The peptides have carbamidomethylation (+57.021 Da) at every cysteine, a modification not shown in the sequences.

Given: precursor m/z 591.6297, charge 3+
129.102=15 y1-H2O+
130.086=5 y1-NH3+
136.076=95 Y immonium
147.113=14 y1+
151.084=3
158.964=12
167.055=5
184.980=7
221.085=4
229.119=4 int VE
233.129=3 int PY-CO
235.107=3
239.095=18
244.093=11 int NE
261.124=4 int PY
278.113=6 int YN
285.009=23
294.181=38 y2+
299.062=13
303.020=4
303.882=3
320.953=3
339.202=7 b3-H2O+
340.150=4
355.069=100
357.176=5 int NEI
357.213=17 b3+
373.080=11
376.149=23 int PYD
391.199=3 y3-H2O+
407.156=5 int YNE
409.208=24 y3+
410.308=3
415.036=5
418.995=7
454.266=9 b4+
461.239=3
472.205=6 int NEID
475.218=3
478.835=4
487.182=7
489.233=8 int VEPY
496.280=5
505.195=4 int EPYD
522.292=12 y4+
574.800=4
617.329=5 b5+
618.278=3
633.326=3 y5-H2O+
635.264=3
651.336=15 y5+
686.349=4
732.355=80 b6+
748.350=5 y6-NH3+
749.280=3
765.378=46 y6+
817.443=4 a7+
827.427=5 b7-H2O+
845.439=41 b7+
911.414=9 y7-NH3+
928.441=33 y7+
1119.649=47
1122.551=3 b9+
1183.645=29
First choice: KVEPYDIYNEIDFK, probability 0.99
Precursor mass error: +0.2 ppm | Bond coverage: 11 of 13 | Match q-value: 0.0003 | Organism: Nitrososphaera viennensis | Precursor neutral mass: 1771.867 Da

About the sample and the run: The analysed material came from Nitrososphaera viennensis EN76. The study characterises the membrane protein complexes of the ammonia-oxidizing archaeon Nitrososphaera viennensis to determine the subunit composition of the ammonia monooxygenase (AMO) complex. Membrane proteins from bioreactor-grown cells were separated by blue native PAGE, and gel bands were analysed by proteomics. The main AMO band was further resolved by SDS-Tricine-PAGE, and an AmoC band was digested with trypsin, chymotrypsin or GluC to distinguish AmoC homologs. Experimental condition: strain: EN76; material: membrane fraction; medium: freshwater medium with ammonium chloride and pyruvate; setting: continuous bioreactor culture; extract: n-dodecyl-beta-D-maltoside solubilised membrane proteins, gel bands. Proteins were digested with trypsin. Instrument used: Q Exactive HF. Multiply charged fragments may be listed at their singly charged m/z, since the data were charge-deconvoluted.